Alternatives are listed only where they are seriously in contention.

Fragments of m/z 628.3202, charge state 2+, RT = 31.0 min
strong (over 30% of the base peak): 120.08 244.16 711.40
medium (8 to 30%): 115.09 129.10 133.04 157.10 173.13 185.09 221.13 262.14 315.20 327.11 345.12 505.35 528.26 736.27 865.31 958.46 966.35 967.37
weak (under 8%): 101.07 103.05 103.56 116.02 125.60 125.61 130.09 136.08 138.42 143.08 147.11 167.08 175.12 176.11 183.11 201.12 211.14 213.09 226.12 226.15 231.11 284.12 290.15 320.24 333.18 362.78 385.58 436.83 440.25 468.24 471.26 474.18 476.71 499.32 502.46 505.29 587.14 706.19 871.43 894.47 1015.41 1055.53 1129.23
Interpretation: LSPSC[Carbamidomethyl]PDALAPK 0.99
PTMs: carbamidomethylation on C5
Elemental formula: C54H90N14O18S
Calculated monoisotopic mass: 1254.6278 Da
Backbone bonds with an ion: 8 of 11
Precursor neutral mass: 1254.626 Da
Order not fixed by the main ion series: L1-S2, P6-D7, A8-L9
Identified fragments: [(147.11, "y1"), (244.16, "y2"), (315.20, "y3"), (499.32, "y5"), (711.40, "y7"), (871.43, "y8"), (958.46, "y9"), (1055.53, "y10"), (528.26, "y10^2"), (201.12, "b2"), (129.10, "y1-18"), (130.09, "y1-17"), (226.15, "y2-18"), (183.11, "b2-18"), (173.13, "a2"), (284.12, "int. PDA"), (327.11, "int. PSC[Carbamidomethyl]-18"), (345.12, "int. PSC[Carbamidomethyl]"), (468.24, "int. PDALA"), (133.04, "imm C(cam)")]

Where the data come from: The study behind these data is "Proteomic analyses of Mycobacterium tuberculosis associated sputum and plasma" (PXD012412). The study covers Mycobacterium tuberculosis and Homo sapiens. Experimental condition: extract: FASP tryptic digest. Proteins were cut into peptides with trypsin. Recorded with HCD fragmentation (instrument: Q Exactive).